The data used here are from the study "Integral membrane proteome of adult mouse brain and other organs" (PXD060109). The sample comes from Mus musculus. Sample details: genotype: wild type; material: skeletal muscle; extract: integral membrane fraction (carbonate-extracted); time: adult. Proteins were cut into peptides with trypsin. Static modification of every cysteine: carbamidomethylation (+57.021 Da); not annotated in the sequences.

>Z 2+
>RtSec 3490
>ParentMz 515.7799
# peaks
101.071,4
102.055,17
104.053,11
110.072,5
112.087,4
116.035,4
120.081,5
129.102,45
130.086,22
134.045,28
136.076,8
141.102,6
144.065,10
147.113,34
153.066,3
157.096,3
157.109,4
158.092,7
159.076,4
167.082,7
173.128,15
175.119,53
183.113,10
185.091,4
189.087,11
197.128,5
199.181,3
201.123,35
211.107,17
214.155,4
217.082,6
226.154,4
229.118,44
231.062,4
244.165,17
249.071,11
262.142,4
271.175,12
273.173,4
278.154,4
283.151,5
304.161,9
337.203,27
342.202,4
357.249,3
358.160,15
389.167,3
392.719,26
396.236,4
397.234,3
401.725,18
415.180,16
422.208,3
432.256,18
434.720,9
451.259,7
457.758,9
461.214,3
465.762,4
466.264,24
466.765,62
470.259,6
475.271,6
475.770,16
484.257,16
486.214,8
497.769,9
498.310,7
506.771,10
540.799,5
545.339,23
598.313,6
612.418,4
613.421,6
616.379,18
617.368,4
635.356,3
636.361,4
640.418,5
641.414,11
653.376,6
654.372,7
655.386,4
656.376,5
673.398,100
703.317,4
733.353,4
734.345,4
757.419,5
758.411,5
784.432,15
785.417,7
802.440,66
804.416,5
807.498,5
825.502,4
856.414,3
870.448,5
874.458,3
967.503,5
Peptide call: (fo)-TVEGALKER 0.85
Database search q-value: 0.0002
Source protein: MICOS complex subunit Mic60 (Immt, Q8CAQ8)
Protein's organism: Mus musculus
Observed mass: 1029.545 Da
Annotation:
- a(1), 102.055
- R-NH3 immonium, 112.087
- y(1)-H2O, 157.109
- y(1)-NH3, 158.092
- y(1), 175.119
- a(2), 201.123
- b(2)-H2O, 211.107
- b(2), 229.118
- y(4)++, 273.173
- y(2), 304.161
- y(6)++, 337.203
- b(3), 358.160
- y(7)-H2O++, 392.719
- y(7)++, 401.725
- b(4), 415.180
- y(3), 432.256
- y(8)++, 451.259
- b(5), 486.214
- precursor-H2O++, 506.771
- y(4), 545.339
- y(5), 616.379
- y(6)-H2O, 655.386
- y(6)-NH3, 656.376
- y(6), 673.398
- y(7)-H2O, 784.432
- y(7)-NH3, 785.417
- y(7), 802.440